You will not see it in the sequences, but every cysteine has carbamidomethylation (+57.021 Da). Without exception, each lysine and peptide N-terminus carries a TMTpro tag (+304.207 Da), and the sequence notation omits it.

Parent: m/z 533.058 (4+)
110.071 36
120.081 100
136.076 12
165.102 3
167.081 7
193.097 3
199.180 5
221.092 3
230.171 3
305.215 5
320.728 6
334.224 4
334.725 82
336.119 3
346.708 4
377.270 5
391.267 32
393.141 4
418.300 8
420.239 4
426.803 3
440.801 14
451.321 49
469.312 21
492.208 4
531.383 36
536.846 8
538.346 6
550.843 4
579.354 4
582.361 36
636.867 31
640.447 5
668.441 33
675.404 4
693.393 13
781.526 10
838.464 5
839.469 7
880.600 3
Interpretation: LLHIVGYGDFQMK
Conf.: 99%
Formula: C87[13C]14H159N19[15N]4O24S
Matched intensity: 88%
Bonds covered: 11 of 12
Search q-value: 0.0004
Source protein: Pre-rRNA-processing protein TSR1 homolog (TSR1, Q2NL82)
Location: 288-300
Neutral mass: 2128.203 Da
Order not shown by the fragments: F10-Q11
What each peak is:
451.321  y1
582.361  y2
418.300  b1
531.383  b2
668.441  b3
334.725  b3 2+
781.526  b4
391.267  b4 2+
880.600  b5
440.801  b5 2+
469.312  b6 2+
550.843  b7 2+
579.354  b8 2+
636.867  b9 2+
693.393  y3-NH3
640.447  a3
193.097  internal GY-CO
221.092  internal GY
336.119  internal YGD
393.141  internal GYGD
110.071  imm. H
120.081  imm. F
136.076  imm. Y
305.215  whole tag

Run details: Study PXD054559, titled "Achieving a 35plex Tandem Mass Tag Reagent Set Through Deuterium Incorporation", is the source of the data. The origin of the sample is Homo sapiens. Peptides were produced with trypsin as the protease. Fragmentation | HCD.